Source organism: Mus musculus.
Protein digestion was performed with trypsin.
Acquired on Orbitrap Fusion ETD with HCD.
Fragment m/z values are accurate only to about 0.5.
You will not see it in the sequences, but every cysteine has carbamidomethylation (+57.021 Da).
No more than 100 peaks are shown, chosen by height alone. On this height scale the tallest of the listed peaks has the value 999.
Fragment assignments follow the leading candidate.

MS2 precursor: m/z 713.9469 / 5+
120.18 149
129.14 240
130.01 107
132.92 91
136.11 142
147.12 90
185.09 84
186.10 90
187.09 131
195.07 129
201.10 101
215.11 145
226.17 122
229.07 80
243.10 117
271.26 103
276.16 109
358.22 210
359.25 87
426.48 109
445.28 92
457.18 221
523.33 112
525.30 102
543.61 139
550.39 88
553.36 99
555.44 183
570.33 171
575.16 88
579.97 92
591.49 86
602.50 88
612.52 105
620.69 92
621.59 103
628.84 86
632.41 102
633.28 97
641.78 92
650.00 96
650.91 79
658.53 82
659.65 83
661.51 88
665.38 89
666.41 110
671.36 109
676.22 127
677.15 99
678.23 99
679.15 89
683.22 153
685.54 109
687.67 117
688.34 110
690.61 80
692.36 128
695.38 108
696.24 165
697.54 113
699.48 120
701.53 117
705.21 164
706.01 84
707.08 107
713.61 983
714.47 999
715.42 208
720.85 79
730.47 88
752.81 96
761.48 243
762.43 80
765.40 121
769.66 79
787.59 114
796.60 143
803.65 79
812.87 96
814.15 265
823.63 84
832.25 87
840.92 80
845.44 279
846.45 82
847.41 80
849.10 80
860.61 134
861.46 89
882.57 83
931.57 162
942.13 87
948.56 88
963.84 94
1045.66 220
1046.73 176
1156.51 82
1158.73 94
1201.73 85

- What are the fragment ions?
  147.12 y1, 632.41 y5, 761.48 y6, 860.61 y7, 931.57 y8, 1045.66 y9, 1201.73 y11, 195.07 b2, 358.22 b3, 229.07 b4^2+, 570.33 b5, 730.47 b6, 845.44 b7, 525.30 b9^2+, 129.14 y1-H2O, 120.18 F immonium, 136.11 Y immonium, 762.43 y6 13C, 846.45 b7 13C, 861.46 y7 13C, 1046.73 y9 13C

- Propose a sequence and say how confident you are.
  GHYVLCDFGSATNKFQNPQAEGVNAVEDEIKK
Probability: 99%

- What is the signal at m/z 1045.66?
  m/z 1045.66, ion y9, the last 9 residues (NAVEDEIKK), charge 1+.